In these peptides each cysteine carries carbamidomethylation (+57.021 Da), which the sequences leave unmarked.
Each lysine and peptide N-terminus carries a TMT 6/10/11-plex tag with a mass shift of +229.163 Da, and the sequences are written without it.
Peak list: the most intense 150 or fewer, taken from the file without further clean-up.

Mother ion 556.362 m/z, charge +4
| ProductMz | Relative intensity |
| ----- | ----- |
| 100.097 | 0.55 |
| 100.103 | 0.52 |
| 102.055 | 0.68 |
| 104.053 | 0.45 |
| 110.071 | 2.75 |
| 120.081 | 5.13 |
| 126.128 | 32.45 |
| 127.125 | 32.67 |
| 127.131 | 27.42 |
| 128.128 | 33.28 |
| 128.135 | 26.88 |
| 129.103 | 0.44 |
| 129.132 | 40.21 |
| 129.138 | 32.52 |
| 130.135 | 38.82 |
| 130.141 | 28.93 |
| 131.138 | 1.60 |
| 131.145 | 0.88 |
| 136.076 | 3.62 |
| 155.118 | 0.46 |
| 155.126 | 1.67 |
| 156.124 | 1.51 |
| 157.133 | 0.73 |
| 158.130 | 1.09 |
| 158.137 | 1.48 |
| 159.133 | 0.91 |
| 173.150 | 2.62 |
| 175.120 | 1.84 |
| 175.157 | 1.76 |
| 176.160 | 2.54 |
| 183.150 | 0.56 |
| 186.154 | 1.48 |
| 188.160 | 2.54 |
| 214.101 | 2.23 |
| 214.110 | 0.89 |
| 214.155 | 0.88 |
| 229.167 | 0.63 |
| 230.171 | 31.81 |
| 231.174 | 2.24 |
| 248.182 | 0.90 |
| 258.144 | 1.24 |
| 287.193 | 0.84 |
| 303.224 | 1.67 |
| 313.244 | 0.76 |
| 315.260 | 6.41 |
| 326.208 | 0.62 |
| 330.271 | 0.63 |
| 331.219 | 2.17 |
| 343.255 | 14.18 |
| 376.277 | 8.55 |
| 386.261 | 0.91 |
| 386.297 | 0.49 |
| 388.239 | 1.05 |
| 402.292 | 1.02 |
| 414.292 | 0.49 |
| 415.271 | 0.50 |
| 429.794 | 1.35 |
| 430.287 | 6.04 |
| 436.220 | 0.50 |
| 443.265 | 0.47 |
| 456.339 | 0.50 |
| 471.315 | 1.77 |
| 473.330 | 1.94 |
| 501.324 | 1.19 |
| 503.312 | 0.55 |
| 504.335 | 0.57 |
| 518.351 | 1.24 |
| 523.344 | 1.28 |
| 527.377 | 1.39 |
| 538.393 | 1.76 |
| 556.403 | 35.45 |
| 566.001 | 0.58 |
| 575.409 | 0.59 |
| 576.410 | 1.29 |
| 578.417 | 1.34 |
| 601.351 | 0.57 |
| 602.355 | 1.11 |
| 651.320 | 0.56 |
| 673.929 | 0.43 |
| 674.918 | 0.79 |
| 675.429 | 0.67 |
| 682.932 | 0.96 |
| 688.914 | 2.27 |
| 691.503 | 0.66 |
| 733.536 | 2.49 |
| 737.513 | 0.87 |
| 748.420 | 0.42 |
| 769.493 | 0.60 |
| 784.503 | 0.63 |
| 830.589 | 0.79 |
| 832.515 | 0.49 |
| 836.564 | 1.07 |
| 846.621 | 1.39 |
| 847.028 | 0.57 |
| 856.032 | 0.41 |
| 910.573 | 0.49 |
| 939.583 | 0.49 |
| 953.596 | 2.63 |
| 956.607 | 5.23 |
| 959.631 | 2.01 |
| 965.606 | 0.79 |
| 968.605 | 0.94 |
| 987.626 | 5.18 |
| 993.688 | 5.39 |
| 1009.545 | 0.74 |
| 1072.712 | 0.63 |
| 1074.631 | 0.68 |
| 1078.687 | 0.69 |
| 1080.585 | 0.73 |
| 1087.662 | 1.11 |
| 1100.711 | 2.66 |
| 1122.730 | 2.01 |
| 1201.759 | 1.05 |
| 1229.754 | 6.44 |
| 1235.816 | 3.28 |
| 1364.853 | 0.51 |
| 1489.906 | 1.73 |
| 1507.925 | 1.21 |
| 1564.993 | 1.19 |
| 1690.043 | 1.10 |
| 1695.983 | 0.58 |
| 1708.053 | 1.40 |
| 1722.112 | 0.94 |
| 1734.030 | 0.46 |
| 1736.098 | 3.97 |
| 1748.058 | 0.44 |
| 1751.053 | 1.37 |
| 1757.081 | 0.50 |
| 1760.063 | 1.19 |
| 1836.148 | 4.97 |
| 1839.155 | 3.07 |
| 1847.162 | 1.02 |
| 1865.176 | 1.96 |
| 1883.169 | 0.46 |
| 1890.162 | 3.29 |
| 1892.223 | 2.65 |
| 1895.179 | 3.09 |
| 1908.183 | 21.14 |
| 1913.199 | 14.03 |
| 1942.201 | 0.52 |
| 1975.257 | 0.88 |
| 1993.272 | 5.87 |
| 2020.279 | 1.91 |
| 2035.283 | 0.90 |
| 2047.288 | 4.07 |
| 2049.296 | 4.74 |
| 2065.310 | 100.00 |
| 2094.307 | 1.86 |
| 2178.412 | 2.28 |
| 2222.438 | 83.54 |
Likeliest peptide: TGLKELEFLKK 90%
Modifications: only the fixed ones
Theoretical neutral mass: 2221.4221 Da
Intensity explained: 59%
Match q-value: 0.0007
Protein match: Serine/threonine-protein kinase PRP4 homolog (PRP4K, Q13523)
Position in protein: 728-738
Order not fixed by the main ion series: none
Annotation:
* 102.055 = imm. E
* 120.081 = imm. F
* 126.128 = reporter
* 127.125 = reporter
* 127.131 = reporter
* 128.128 = reporter
* 128.135 = reporter
* 129.132 = reporter
* 129.138 = reporter
* 130.135 = reporter
* 130.141 = reporter
* 131.138 = reporter
* 131.145 = reporter
* 230.171 = cleaved tag
* 231.174 = cleaved tag M+1
* 303.224 = a1
* 331.219 = b1
* 376.277 = y1
* 388.239 = b2
* 429.794 = b4++
* 473.330 = a3
* 501.324 = b3
* 673.929 = y7-H2O++
* 682.932 = y7++
* 688.914 = b8++
* 733.536 = y2
* 846.621 = y3
* 959.631 = a5
* 987.626 = b5
* 993.688 = y4
* 1072.712 = a6
* 1100.711 = b6
* 1122.730 = y5
* 1201.759 = a7
* 1229.754 = b7
* 1235.816 = y6
* 1364.853 = y7
* 1489.906 = b9
* 1722.112 = y8
* 1847.162 = b10
* 1892.223 = y10
* 2222.438 = prec

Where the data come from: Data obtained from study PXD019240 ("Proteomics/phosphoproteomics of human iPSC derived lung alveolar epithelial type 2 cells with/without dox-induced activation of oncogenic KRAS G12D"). Material from Homo sapiens was analysed. Sample conditions: strain: iPSC line with NKX2-1 GFP and SFTPC tdTomato reporters; material: iPSC-derived alveolar epithelial type 2 cells; genotype: doxycycline-inducible KRAS G12D in AAVS1; extract: whole proteome; tmt mix: doxycycline vs vehicle. Proteins were subjected to digestion with trypsin. The experiment used Q Exactive HF-X as its mass spectrometer. These are deconvoluted peaks, so an ion of higher charge, the precursor included, can appear at its 1+ m/z.